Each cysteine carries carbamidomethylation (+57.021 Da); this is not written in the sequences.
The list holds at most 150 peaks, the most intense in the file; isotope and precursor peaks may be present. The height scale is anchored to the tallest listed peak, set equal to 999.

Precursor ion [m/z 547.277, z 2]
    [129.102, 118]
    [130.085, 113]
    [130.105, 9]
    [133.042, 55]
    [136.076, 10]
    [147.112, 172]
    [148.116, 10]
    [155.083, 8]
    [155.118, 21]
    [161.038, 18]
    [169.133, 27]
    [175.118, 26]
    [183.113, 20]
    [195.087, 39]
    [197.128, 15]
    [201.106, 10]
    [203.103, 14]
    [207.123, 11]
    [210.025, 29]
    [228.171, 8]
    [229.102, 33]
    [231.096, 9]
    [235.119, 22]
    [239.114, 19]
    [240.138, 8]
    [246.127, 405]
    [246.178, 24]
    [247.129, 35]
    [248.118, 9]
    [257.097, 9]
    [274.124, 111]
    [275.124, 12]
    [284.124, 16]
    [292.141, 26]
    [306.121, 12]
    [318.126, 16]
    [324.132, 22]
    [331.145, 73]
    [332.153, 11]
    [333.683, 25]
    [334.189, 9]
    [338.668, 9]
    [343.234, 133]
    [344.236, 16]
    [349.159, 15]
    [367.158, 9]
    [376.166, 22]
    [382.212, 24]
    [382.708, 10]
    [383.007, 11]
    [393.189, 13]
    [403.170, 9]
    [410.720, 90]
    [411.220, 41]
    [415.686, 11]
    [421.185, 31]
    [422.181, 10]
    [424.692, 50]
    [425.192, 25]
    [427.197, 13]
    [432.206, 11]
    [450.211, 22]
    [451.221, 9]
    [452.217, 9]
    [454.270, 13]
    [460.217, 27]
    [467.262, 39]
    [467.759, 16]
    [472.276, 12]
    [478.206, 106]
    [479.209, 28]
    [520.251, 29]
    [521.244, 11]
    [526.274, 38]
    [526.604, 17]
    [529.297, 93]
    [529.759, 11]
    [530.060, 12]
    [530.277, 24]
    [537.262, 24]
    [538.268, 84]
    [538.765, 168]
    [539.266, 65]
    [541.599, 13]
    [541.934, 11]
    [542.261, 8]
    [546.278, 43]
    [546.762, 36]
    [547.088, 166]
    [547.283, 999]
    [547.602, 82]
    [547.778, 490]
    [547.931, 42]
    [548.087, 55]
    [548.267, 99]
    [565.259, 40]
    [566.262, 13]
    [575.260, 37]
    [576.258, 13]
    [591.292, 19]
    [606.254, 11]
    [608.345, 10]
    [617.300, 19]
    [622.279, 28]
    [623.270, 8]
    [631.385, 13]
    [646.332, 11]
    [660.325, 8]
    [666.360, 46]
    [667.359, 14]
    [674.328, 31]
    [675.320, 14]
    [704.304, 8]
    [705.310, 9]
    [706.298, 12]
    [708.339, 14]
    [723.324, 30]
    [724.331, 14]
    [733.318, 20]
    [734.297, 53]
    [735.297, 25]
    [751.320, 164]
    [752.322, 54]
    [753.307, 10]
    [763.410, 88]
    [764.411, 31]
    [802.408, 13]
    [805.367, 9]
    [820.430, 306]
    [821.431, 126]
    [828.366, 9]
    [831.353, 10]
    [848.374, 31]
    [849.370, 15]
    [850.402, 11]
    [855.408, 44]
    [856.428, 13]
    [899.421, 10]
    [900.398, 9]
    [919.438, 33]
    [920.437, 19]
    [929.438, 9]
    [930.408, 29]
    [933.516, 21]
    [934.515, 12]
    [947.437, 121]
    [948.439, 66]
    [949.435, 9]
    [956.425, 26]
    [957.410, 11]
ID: CLGPHGEPVK
ID confidence: very high, 99%
Modifications: only the fixed ones
Molecular formula: C47H76N14O14S
Calculated mass: 1092.5386 Da
Share of listed intensity explained: 52%
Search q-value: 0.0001
Protein: Mucin-5AC (MUC5AC, P98088)
Protein positions: 5278-5287
Taxon: Homo sapiens
Neutral mass: 1092.539 Da
Peak identities:
- 147.112: y1
- 246.178: y2
- 343.234: y3
- 472.276: y4
- 529.297: y5
- 666.360: y6
- 333.683: y6++
- 763.410: y7
- 382.212: y7++
- 820.430: y8
- 410.720: y8++
- 933.516: y9
- 467.262: y9++
- 274.124: b2
- 331.145: b3
- 565.259: b5
- 622.279: b6
- 751.320: b7
- 376.166: b7++
- 848.374: b8
- 424.692: b8++
- 947.437: b9
- 129.102: y1-H2O
- 130.085: y1-NH3
- 228.171: y2-H2O
- 454.270: y4-H2O
- 802.408: y8-H2O
- 733.318: b7-H2O
- 367.158: b7-H2O++
- 415.686: b8-H2O++
- 929.438: b9-H2O
- 133.042: a1
- 246.127: a2
- 537.262: a5
- 723.324: a7
- 538.268: prec-H2O++
- 538.765: prec-NH3++
- 155.083: internal-GP
- 169.133: internal-PV-CO
- 195.087: internal-HG
- 197.128: internal-PV
- 207.123: internal-PH-CO
- 235.119: internal-PH
- 284.124: internal-GEP
- 292.141: internal-GPH
- 306.121: internal-HGE-H2O
- 324.132: internal-HGE
- 421.185: internal-PHGE
- 130.105: y1-H2O 13C
- 148.116: y1 13C
- 247.129: a2 13C
- 344.236: y3 13C
- 411.220: y8++ 13C
- 425.192: b8++ 13C
- 539.266: prec-NH3++ 13C
- 566.262: b5 13C
- 667.359: y6 13C
- 724.331: a7 13C
- 752.322: b7 13C
- 764.411: y7 13C
- 821.431: y8 13C
- 849.370: b8 13C
- 934.515: y9 13C
- 948.439: b9 13C
- 949.435: b9 13C2

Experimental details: The origin of the sample is Homo sapiens. Enzyme used for proteolysis: trypsin. Data were collected with HCD fragmentation on Orbitrap Eclipse.